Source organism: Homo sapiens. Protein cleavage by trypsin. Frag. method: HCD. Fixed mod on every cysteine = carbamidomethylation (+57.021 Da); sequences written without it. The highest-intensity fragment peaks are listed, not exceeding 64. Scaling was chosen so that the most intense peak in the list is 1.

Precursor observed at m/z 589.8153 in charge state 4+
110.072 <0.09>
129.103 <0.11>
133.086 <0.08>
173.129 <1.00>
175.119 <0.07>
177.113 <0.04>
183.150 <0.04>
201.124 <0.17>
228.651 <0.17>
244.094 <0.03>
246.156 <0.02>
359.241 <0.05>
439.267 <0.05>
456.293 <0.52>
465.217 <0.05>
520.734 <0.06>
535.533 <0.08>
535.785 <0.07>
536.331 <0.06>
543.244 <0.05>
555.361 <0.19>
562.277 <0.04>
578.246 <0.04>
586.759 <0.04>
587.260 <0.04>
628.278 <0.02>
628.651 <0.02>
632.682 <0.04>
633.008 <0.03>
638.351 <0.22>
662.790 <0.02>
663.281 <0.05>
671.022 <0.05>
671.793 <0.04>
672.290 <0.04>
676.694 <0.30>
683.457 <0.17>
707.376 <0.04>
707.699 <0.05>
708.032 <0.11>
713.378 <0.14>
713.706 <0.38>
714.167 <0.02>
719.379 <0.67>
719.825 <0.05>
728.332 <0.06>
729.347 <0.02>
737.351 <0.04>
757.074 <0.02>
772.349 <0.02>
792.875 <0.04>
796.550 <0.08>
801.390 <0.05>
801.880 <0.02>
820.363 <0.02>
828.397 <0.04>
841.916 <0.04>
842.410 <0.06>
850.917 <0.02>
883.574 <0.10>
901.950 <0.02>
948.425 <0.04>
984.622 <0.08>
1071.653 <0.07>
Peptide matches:
1. SLQDGTREGFGHSTSLKVPLAR | 0.99
Theoretical neutral mass: 2355.2295 Da
Error: +1.1 ppm
Share of listed intensity explained: 65%
Cleavages seen: 13 of 21
From protein: Ligand-dependent corepressor (LCOR, Q96JN0)
Position in protein: 134-155
Measured neutral mass: 2355.232 Da
Fragment ions:
175.119  y1 +R
246.156  y2 +A
359.241  y3 +L
456.293  y4 +P
228.651  y4^2+
555.361  y5 +V
683.457  y6 +K
883.574  y8 +SL
984.622  y9 +T
1071.653  y10 +S
536.331  y10^2+
638.351  y18^3+
676.694  y19^3+ +D
719.379  y20^3+ +Q
757.074  y21^3+ +L
201.124  b2 +SL
439.267  y4-17
728.332  b14-18^2+
772.349  b15-17^2+
828.397  b16-18^2+
173.129  a2
244.094  int(QD)
110.072  imm(H)